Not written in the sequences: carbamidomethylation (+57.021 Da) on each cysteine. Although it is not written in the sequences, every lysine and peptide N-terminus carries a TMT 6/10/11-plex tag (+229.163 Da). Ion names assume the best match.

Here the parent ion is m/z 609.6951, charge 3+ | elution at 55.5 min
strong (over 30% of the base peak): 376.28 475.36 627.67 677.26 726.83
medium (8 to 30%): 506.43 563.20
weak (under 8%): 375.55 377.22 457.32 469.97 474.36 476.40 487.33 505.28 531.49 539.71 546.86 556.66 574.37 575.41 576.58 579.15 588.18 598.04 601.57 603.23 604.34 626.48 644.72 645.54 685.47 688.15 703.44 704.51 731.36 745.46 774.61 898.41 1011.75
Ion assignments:
ion	m/z
y(1)	376.28
y(2)	475.36
y(3)	574.37
y(4)	703.44
b(7) 2+	506.43
b(8) 2+	563.20
b(9) 2+	627.67
b(10) 2+	677.26
b(11) 2+	726.83
y(2)-H2O	457.32
y(1) isotope	377.22
y(2) isotope	476.40
y(3) isotope	575.41
y(4) isotope	704.51
Proposed sequence: SYVSTMILEVVK
Estimated confidence: 99%
Modifications: only the fixed ones | Monoisotopic mass: 1826.0629 Da | Share of listed intensity explained: 90% | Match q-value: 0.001 | Protein match: Fanconi anemia group I protein (FANCI, Q9NVI1) | Organism: Homo sapiens | Precursor neutral mass: 1826.063 Da | Residues the ladder does not order: S1-I7

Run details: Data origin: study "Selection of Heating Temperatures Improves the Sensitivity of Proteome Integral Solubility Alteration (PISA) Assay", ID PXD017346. The biological material was derived from Homo sapiens. Recorded for this sample: material: cell line lysate. Proteins were proteolysed with trypsin. The instrument was Orbitrap Fusion, and the fragmentation method was CID. Fragment masses are of low resolution, good to about 0.5 m/z.